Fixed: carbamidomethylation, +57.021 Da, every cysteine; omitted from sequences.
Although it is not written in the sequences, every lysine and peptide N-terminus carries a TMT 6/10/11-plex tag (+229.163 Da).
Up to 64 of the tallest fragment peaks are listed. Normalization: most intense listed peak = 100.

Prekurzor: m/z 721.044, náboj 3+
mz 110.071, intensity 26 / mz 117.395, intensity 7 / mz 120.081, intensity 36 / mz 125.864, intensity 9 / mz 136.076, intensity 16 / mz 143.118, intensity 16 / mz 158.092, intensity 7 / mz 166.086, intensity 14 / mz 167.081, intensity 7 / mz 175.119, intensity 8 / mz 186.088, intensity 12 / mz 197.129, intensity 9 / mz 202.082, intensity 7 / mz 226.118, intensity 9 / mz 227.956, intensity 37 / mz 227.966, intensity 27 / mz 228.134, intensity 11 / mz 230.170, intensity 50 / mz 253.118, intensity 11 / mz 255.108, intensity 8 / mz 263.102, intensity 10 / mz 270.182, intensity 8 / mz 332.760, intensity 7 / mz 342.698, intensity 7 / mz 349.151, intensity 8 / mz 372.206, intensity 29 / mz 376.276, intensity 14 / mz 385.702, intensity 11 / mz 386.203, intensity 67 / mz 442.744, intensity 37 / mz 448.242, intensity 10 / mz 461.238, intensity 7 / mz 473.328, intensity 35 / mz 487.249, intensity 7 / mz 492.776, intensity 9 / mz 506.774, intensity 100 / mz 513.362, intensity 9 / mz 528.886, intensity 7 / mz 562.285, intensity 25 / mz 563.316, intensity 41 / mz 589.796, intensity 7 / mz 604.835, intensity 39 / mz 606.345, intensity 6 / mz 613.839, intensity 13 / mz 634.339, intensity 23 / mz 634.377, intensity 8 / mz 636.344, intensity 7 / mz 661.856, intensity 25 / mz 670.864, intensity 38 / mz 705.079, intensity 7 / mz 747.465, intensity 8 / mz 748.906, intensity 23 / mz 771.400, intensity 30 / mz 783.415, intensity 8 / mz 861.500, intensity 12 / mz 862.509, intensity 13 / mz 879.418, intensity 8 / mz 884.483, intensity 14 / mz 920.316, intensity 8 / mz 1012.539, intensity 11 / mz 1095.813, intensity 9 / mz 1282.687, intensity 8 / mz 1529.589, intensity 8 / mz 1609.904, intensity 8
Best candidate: FQEHLQLTNVGINANSF, 99%
Monoisotopic mass: 2160.1167 Da
Explained intensity: 60%
Bonds covered: 11 of 16
Protein's organism: Drosophila melanogaster
Measured neutral mass: 2160.110 Da
Cleavage: one end was not made by the enzyme
Matched peaks:
166.086: y(1) +F
253.118: y(2) +S
634.339: b(3) +FQE
771.400: b(4) +H
386.203: b(4)++
884.483: b(5) +L
442.744: b(5)++
1012.539: b(6) +Q
506.774: b(6)++
563.316: b(7)++ +L
613.839: b(8)++ +T
670.864: b(9)++ +N
748.906: b(11)++ +VG
1609.904: b(12) +I
349.151: y(3)-H2O
604.835: b(8)-H2O++
661.856: b(9)-H2O++
606.345: a(3)
158.092: int(NA-CO)
186.088: int(NA)
202.082: int(NS)
228.134: int(IN)
270.182: int(VGI)
110.071: imm H
120.081: imm F
230.170: cleaved tag

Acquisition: In terms of species, the sample is from Drosophila melanogaster. Enzymatic digestion was performed using trypsin. The instrument was Orbitrap Fusion, and the fragmentation method was HCD.